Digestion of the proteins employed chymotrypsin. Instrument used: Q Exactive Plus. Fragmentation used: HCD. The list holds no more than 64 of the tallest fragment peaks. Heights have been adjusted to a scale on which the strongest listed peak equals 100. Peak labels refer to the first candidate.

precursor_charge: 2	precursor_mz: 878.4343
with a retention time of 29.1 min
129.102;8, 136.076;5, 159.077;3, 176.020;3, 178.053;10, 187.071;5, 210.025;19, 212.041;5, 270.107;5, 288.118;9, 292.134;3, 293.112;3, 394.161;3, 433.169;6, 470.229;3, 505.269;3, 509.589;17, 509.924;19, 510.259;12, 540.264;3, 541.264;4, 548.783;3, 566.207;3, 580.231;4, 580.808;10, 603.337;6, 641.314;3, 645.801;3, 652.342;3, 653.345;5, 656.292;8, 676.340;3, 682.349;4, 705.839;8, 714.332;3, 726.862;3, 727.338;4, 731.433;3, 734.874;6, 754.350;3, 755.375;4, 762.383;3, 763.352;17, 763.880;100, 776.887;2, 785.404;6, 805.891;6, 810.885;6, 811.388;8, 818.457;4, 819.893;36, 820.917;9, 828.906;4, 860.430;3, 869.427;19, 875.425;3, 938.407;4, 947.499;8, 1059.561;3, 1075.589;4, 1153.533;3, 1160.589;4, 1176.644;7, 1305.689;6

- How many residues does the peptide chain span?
  15 amino acid residues.

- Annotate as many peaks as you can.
  136.076 is Y immonium | 159.077 is a2 | 187.071 is b2 | 270.107 is b3-18 | 288.118 is b3 | 293.112 is int. YE | 394.161 is int. TYE | 433.169 is b4-18 | 580.231 is b5 | 603.337 is y5 | 641.314 is b11^2+ | 653.345 is y11^2+ | 705.839 is b12^2+ | 731.433 is y6 | 734.874 is y12^2+ | 754.350 is b13-18^2+ | 763.352 is b13^2+ | 776.887 is y13-17^2+ | 785.404 is y13^2+ | 810.885 is b14-18^2+ | 811.388 is b14-17^2+ | 818.457 is y7 | 819.893 is b14^2+ | 820.917 is y14^2+ | 869.427 is parent-18^2+ | 938.407 is b8 | 947.499 is y8 | 1075.589 is y9 | 1153.533 is b10 | 1176.644 is y10 | 1305.689 is y11

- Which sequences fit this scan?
  DATYETKESKKEDLV
Confidence: 99%

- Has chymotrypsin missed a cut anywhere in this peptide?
  Missed cleavages: 2; C-terminal to Y4 and L14.

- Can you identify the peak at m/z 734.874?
  You are looking at y12^2+ at m/z 734.874, which corresponds to the last 12 residues (YETKESKKEDLV), charge 2+.